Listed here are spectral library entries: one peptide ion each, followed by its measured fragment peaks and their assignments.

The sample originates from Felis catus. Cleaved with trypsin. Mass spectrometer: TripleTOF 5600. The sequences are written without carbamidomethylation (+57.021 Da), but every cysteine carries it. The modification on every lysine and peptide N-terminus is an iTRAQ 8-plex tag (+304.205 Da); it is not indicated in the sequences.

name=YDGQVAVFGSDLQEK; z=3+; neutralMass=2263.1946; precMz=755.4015
# Ion m/z;intensity;Annotation
143.105;77;
145.107;74;
147.110;54;
149.119;46;
201.185;170;
203.184;78;
205.100;63;
205.193;81;
219.196;102;
221.194;45;
223.204;50;
305.211;77;whole tag
407.158;81;int(FGSD)
451.315;270;y1
468.270;213;b1
562.345;47;y2-H2O
580.334;54;
580.355;193;y2
583.300;257;b2
583.321;46;
640.323;74;b3
657.348;111;
691.390;65;y3-NH3
708.417;119;y3
740.381;88;a4
768.378;999;b4
769.344;46;
821.503;49;y4
867.429;130;
867.447;97;
867.451;203;b5
867.474;75;
938.454;174;
938.489;561;b6
938.492;45;
1037.509;109;
1037.529;123;
1037.560;189;b7
1037.598;54;
1080.591;57;y7
Posterior probability: 99%

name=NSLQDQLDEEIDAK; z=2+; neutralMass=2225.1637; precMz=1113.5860
# Ion m/z;intensity;Annotation
143.110;22;
145.105;31;
149.117;17;
201.185;64;
203.184;35;
205.192;35;
219.194;51;
221.195;33;
223.202;33;
305.212;30;whole tag
419.254;96;b1
420.245;26;
451.316;88;y1
506.289;50;b2
522.355;232;y2
591.371;24;a3
619.370;57;b3
637.382;59;y3
747.425;75;b4
750.465;26;y4
862.455;186;b5
879.523;20;y5
990.508;48;b6
990.536;35;y6-H2O
1008.547;59;y6
1103.595;28;b7
1103.627;18;
1104.578;23;precursor-H2O++
1123.541;17;
1218.601;41;
1218.632;48;b8
1218.666;38;y8-H2O
1347.686;40;b9
1364.701;37;
1364.729;22;y9
1476.681;30;
1476.711;28;b10
1476.749;18;
2209.161;82;
2226.173;999;precursor
Posterior probability: 99%

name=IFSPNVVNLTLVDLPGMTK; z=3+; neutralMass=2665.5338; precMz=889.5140
# Ion m/z;intensity;Annotation
136.076;244;
175.120;207;
201.184;247;
215.139;174;int(LT)
219.193;188;
233.166;194;
288.206;253;
305.210;221;
311.172;445;int(PNV)
418.288;215;
418.302;320;b1
419.244;183;y5++
451.320;595;y1
508.330;264;
552.359;323;y2
565.363;314;b2
623.362;241;
652.387;365;b3
664.349;250;
774.413;241;
777.435;177;
777.455;180;
837.467;999;y5
837.498;834;
837.528;199;
863.466;354;
863.496;559;b5
942.525;179;
962.513;258;
962.550;810;
962.556;411;b6
962.585;281;
1061.575;177;
1061.605;278;
1061.643;673;b7
1065.556;179;
1065.592;210;y7
1073.584;212;
1288.772;226;b9
1371.780;253;b10-H2O
Posterior probability: 99%

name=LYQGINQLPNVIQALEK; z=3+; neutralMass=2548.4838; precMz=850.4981
# Ion m/z;intensity;Annotation
110.072;353;
129.102;336;
136.076;645;Imm-Y
145.098;222;
159.092;478;
175.118;352;
183.151;233;
201.184;568;
203.184;272;
205.190;232;
211.143;226;
212.102;999;
213.083;227;
219.191;334;
230.112;447;
243.108;227;
305.211;297;whole tag
311.172;813;int(PNV)
418.296;984;b1
451.310;810;y1
451.329;246;
580.346;287;
580.362;337;y2
581.359;382;b2
693.446;246;y3
709.416;412;b3
764.499;235;
766.411;261;
766.441;820;b4
875.493;221;
879.510;352;b5
879.539;256;
892.542;236;y5
904.380;332;
993.542;226;
993.582;271;b6
1121.623;483;b7
1121.669;437;
1234.696;322;b8
1234.724;432;
Posterior probability: 99%